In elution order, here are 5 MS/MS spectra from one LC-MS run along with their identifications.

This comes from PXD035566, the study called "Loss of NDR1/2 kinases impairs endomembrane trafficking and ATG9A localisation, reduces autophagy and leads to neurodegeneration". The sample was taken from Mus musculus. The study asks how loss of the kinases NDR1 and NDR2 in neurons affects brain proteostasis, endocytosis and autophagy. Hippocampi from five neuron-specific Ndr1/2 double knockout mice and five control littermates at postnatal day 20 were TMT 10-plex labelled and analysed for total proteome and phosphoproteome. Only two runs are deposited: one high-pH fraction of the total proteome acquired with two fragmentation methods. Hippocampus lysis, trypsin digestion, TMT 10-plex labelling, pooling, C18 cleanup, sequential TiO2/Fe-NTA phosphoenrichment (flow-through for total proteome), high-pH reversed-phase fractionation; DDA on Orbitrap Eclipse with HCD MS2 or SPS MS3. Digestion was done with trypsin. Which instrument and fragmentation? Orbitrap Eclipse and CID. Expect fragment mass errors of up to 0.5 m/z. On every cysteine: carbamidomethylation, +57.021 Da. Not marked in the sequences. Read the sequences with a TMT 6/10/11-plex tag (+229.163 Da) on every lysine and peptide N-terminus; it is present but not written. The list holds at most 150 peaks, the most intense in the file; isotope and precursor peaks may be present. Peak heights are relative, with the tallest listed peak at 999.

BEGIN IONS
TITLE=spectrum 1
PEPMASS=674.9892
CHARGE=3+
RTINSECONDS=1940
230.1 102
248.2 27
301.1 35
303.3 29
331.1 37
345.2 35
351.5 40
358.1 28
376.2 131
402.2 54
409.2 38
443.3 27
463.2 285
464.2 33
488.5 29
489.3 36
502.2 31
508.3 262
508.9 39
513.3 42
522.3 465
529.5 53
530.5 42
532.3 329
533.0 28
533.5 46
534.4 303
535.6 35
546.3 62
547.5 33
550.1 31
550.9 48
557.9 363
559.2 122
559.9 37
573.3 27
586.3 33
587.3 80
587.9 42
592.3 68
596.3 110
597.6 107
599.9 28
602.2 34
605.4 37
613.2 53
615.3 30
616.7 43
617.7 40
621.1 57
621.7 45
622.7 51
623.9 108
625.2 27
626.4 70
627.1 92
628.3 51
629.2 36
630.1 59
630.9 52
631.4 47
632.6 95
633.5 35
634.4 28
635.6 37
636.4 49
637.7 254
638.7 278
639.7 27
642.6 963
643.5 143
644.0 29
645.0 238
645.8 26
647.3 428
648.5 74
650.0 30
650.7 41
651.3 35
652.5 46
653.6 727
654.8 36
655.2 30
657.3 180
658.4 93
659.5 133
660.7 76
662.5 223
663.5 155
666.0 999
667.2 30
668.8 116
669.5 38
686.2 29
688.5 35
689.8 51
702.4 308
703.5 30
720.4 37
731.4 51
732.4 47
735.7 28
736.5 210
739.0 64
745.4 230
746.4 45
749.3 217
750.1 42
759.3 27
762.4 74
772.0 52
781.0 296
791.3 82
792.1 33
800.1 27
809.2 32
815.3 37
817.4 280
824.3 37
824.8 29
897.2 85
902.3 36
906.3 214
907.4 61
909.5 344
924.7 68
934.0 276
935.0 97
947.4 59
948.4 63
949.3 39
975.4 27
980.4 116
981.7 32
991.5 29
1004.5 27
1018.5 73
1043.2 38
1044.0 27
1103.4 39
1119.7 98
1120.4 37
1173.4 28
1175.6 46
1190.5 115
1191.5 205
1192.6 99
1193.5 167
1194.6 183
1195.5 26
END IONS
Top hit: CQLCDHACSQASK, 0.99
PTMs: only the fixed ones
Taxon: Mus musculus
Annotation: 376.2 is y1 | 463.2 is y2 | 464.2 is y2 13C | 522.3 is b6^2 | 534.4 is y3 | 535.6 is y3 13C | 557.9 is b7^2 | 559.2 is y8^2 | 631.4 is b3 | 637.7 is b8^2 | 662.5 is y4 | 736.5 is b10-H2O^2 | 745.4 is b10^2 | 749.3 is y5 | 750.1 is y5 13C | 781.0 is b11^2 | 791.3 is b4 | 792.1 is b4 13C | 817.4 is y12^2 | 906.3 is b5 | 907.4 is b5 13C | 909.5 is y6 | 980.4 is y7

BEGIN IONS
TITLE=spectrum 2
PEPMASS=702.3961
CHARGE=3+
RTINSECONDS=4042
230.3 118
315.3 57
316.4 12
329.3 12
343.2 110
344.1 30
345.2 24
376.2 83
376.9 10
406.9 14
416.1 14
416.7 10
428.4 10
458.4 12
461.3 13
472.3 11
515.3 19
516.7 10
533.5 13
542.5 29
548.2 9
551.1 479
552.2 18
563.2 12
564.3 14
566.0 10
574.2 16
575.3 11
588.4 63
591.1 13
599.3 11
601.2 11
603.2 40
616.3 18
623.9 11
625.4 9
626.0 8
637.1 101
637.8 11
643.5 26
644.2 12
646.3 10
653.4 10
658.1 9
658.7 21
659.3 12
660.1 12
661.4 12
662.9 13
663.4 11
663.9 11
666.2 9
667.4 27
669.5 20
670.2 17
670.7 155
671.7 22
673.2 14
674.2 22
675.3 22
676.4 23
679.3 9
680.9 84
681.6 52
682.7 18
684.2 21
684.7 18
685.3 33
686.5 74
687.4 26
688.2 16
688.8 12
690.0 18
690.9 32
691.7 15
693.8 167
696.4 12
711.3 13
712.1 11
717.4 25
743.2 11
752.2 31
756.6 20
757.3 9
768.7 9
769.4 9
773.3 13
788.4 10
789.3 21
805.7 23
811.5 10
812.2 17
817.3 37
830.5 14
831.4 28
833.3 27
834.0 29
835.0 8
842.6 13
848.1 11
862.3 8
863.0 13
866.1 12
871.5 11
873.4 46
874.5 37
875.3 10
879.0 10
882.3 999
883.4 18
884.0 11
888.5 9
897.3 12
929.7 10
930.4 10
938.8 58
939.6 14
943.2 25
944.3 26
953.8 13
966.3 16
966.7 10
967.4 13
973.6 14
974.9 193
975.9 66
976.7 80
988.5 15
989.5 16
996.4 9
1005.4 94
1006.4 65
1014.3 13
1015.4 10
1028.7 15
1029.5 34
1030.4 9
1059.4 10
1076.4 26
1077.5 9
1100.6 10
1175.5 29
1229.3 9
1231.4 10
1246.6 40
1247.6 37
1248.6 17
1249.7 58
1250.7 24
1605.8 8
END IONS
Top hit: LPYTEGDAQQLQRK, 0.99
PTMs: only the fixed ones
Taxon: Mus musculus
Annotation: 315.3 is a1 | 343.2 is b1 | 376.2 is y1 | 551.1 is y7^2 | 637.1 is y9^2 | 882.3 is y13^2 | 1005.4 is b7 | 1006.4 is b7 13C | 1029.5 is y6 | 1030.4 is y6 13C | 1076.4 is b8 | 1077.5 is b8 13C

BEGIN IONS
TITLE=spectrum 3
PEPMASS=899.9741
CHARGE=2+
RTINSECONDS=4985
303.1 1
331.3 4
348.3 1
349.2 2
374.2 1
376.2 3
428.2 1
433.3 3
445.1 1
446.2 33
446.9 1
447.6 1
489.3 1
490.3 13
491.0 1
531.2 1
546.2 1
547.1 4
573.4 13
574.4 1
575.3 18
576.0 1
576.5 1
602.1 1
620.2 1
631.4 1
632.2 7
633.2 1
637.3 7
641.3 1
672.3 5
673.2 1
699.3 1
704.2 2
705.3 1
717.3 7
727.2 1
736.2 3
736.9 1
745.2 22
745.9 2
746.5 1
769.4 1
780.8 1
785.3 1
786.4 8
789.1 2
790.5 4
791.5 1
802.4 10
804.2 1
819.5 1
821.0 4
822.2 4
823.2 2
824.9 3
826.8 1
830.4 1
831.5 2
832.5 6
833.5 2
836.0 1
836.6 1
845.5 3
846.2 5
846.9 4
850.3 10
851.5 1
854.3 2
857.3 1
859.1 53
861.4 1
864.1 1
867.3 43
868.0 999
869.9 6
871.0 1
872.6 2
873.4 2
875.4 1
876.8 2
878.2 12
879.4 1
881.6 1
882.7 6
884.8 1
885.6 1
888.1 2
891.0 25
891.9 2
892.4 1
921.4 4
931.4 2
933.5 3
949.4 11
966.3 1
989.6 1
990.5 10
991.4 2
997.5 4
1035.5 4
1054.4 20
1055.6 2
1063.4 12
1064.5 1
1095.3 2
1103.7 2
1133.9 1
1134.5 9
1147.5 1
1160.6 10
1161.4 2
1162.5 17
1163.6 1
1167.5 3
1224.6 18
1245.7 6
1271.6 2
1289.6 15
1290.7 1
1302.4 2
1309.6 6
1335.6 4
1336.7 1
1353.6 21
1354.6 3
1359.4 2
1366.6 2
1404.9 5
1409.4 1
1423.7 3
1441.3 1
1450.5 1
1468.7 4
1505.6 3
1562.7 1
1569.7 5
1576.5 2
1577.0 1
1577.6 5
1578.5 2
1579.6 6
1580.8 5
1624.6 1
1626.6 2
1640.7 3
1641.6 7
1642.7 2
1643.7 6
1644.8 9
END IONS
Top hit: TDEGLGFNVM[+15.9949]GGK, 0.90
PTMs: oxidation on M10
Taxon: Mus musculus
Annotation: 446.2 is b2 | 745.2 is b5 | 891.0 is p-H2O^2 | 1353.6 is y11 | 1354.6 is y11 13C

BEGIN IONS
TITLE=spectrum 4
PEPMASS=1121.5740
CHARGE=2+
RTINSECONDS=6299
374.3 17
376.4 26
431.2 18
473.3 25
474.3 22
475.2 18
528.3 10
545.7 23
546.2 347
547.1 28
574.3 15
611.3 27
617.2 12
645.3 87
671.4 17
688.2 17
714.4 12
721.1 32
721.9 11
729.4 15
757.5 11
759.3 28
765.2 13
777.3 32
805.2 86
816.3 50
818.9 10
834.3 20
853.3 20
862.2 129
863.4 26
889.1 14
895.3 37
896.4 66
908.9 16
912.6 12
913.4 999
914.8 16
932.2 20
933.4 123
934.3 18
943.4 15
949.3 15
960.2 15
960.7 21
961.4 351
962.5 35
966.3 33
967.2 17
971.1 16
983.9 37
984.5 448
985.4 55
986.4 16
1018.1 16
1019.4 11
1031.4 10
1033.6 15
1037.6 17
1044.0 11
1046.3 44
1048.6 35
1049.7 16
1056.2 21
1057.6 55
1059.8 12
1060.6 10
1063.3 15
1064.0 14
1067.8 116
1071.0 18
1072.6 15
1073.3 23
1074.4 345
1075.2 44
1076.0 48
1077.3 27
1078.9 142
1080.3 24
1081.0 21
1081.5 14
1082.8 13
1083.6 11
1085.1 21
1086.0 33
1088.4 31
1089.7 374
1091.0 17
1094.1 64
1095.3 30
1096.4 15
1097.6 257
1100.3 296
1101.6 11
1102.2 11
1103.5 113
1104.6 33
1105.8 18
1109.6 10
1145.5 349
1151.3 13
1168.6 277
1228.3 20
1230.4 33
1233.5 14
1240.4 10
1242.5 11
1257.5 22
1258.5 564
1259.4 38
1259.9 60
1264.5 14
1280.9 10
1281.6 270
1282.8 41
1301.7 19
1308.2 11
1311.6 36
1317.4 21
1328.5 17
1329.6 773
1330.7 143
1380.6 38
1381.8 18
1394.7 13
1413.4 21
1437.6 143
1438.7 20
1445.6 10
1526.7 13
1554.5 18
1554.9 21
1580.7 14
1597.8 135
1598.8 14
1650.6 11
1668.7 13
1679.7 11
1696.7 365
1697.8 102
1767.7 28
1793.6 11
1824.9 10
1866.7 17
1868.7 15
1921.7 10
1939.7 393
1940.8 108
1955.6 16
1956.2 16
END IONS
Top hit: GSGDVCGVLALAPGANVGDGAR, 0.99
PTMs: only the fixed ones
Taxon: Mus musculus
Annotation: 546.2 is b4 | 547.1 is b4 13C | 645.3 is b5 | 759.3 is y8 | 777.3 is a6 | 805.2 is b6 | 816.3 is y9 | 862.2 is b7 | 863.4 is b7 13C | 895.3 is y10-H2O | 896.4 is y10-NH3 | 913.4 is y10 | 933.4 is a8 | 961.4 is b8 | 962.5 is b8 13C | 966.3 is y11-H2O | 967.2 is y11-H2O 13C | 984.5 is y11 | 985.4 is y11 13C | 1074.4 is b9 | 1097.6 is y12 | 1145.5 is b10 | 1168.6 is y13 | 1258.5 is b11 | 1259.4 is b11 13C | 1281.6 is y14 | 1282.8 is y14 13C | 1311.6 is b12-H2O | 1329.6 is b12 | 1330.7 is b12 13C | 1380.6 is y15 | 1381.8 is y15 13C | 1437.6 is y16 | 1438.7 is y16 13C | 1554.9 is b15 | 1597.8 is y17 | 1598.8 is y17 13C | 1696.7 is y18 | 1697.8 is y18 13C | 1767.7 is b17 | 1939.7 is b19 | 1940.8 is b19 13C

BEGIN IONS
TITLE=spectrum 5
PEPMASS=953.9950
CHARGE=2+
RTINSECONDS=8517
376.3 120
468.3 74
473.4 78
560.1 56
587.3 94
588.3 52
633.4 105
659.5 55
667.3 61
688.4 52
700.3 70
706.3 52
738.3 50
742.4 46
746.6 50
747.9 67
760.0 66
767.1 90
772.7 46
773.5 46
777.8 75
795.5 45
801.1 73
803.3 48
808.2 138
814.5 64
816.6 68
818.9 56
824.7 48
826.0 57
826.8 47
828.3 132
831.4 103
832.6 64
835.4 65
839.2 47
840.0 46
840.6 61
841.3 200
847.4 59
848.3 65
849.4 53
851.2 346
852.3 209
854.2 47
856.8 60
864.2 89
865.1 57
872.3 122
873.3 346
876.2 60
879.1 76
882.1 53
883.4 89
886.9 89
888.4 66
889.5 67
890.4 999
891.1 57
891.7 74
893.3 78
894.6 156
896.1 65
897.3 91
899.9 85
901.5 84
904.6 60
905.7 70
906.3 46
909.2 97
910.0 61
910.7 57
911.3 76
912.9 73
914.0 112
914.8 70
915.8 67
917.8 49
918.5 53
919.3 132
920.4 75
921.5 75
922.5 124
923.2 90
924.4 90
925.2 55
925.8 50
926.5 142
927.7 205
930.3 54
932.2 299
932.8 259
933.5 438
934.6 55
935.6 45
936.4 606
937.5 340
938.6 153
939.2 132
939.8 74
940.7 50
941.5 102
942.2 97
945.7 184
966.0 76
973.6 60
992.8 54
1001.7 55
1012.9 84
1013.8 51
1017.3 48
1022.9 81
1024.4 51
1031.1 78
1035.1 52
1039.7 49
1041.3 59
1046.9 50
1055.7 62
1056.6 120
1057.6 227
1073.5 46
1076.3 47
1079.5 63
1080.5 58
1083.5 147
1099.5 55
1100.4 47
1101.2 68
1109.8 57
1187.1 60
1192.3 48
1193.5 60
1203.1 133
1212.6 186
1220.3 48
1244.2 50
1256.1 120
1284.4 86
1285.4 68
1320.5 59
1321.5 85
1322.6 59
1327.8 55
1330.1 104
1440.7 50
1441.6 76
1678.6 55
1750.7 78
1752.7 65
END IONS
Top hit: NGWQLIDLAAEYER, 0.90
PTMs: only the fixed ones
Taxon: Mus musculus
Annotation: 587.3 is b3 | 667.3 is y5 | 738.3 is y6 | 828.3 is b5 | 851.2 is y7 | 852.3 is y7 13C | 924.4 is b6-NH3 | 925.2 is b6-NH3 13C | 941.5 is b6 | 1056.6 is b7 | 1079.5 is y9 | 1440.7 is b11